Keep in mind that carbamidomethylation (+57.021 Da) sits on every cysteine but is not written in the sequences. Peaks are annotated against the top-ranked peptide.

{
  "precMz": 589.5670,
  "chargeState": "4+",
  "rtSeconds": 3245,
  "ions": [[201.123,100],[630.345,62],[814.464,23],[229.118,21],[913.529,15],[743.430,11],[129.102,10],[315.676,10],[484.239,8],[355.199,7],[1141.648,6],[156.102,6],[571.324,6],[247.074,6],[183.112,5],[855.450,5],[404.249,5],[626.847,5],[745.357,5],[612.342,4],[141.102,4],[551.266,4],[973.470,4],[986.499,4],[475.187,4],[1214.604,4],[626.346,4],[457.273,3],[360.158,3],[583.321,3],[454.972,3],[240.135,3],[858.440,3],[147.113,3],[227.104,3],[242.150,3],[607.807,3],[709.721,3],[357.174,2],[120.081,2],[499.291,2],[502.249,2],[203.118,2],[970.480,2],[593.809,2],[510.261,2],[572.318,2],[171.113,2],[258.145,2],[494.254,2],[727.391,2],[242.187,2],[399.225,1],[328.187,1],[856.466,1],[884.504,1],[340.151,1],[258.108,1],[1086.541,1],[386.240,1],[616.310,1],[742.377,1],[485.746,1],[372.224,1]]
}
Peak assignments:
| m/z | ion |
|---|---|
| 129.102 | y1-H2O |
| 147.113 | y1 |
| 171.113 | int. VA |
| 201.123 | a2 |
| 227.104 | int. PE |
| 229.118 | b2 |
| 242.150 | int. LQ |
| 242.187 | int. LK |
| 247.074 | int. MD |
| 258.108 | int. QE |
| 258.145 | y2-H2O |
| 315.676 | y5++ |
| 328.187 | int. N(deam)LV |
| 355.199 | int. PEK |
| 357.174 | int. LQN(deam) |
| 360.158 | b3 |
| 372.224 | y6++ |
| 386.240 | y3-H2O |
| 399.225 | y7-NH3++ |
| 404.249 | y3 |
| 457.273 | y8++ |
| 475.187 | b4 |
| 484.239 | int. PEKE |
| 499.291 | int. LKQE |
| 571.324 | y10++ |
| 607.807 | b10++ |
| 612.342 | y5-H2O |
| 626.346 | y11-H2O++ |
| 626.847 | y11-NH3++ |
| 630.345 | y5 |
| 709.721 | y18+++ |
| 743.430 | y6 |
| 814.464 | y7 |
| 884.504 | y15++ |
| 913.529 | y8 |
| 973.470 | b8 |
| 1086.541 | b9 |
| 1141.648 | y10 |
| 1214.604 | b10 |
Candidate: DIMDLKQELQN(deam)LVAIPEKEK, probability 0.99
Modifications: deamidation on N11
Formula: C103H175N25O35S
Monoisotopic mass: 2354.2403 Da
Matched intensity: 84%
Backbone bonds with an ion: 13 of 19
Precursor neutral mass: 2354.239 Da
Order taken from the database: D1-I2, K6-E8, N11-L12, P16-E17, K18-E19

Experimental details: The sample was taken from Homo sapiens. The digesting enzyme was trypsin. Tandem mass spectra were obtained by HCD.